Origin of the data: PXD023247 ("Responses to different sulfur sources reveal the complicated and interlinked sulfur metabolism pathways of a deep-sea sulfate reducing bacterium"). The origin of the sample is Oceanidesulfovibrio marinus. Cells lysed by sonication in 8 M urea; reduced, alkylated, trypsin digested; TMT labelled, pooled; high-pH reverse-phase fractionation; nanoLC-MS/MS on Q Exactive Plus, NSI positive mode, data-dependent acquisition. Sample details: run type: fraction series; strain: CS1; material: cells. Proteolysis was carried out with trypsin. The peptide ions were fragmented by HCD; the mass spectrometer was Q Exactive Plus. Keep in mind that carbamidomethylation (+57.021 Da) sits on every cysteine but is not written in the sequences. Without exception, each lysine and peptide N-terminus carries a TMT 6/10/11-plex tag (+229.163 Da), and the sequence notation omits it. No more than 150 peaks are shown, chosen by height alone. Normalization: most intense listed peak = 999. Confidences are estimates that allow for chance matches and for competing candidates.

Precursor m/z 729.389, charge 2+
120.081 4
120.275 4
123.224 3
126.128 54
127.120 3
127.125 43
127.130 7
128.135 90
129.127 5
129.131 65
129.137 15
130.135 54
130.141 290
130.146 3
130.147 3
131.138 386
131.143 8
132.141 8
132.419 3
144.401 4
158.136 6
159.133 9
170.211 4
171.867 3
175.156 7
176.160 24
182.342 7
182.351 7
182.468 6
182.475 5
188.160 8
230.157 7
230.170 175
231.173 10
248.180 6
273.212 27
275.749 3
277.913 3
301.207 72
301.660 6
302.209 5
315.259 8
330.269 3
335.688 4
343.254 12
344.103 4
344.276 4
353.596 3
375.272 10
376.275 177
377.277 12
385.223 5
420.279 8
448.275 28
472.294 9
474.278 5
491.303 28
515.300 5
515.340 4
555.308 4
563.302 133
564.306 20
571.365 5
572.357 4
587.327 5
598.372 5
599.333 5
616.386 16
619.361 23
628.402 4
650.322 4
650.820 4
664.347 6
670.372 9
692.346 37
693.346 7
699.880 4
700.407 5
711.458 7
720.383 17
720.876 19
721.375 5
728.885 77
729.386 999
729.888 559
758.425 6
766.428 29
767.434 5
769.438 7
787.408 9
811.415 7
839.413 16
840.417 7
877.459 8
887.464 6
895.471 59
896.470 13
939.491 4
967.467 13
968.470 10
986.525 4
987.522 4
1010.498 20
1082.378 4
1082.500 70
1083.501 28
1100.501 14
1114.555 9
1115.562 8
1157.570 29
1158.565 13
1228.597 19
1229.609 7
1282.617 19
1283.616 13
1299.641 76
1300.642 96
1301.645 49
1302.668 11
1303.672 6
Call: AFDEFQDK
Certainty: very strong, 99%
Elemental formula: C61[13C]8H102N12[15N]2O20 | Bond coverage: 7 of 7
Annotated peaks: 120.081 imm F; 126.128 reporter; 127.120 reporter; 127.125 reporter; 127.130 reporter; 128.135 reporter; 129.127 reporter; 129.131 reporter; 129.137 reporter; 130.135 reporter; 130.141 reporter; 130.146 reporter; 130.147 reporter; 131.138 reporter; 131.143 reporter; 132.141 reporter M+1; 230.170 cleaved tag; 231.173 cleaved tag M+1; 273.212 a1; 301.207 b1; 302.209 b1 M+1; 376.275 y1; 377.277 y1 M+1; 420.279 a2; 448.275 b2; 474.278 y2-NH3; 491.303 y2; 563.302 b3; 564.306 b3 M+1; 619.361 y3; 664.347 a4; 692.346 b4; 693.346 b4 M+1; 720.383 p-H2O²⁺; 720.876 p-NH3²⁺; 721.375 p-NH3²⁺ M+1; 729.386 p²⁺; 729.888 p²⁺ M+1; 766.428 y4; 767.434 y4 M+1; 811.415 a5; 839.413 b5; 840.417 b5 M+1; 877.459 y5-H2O; 895.471 y5; 896.470 y5 M+1; 967.467 b6; 968.470 b6 M+1; 1010.498 y6; 1082.500 b7; 1083.501 b7 M+1; 1157.570 y7; 1158.565 y7 M+1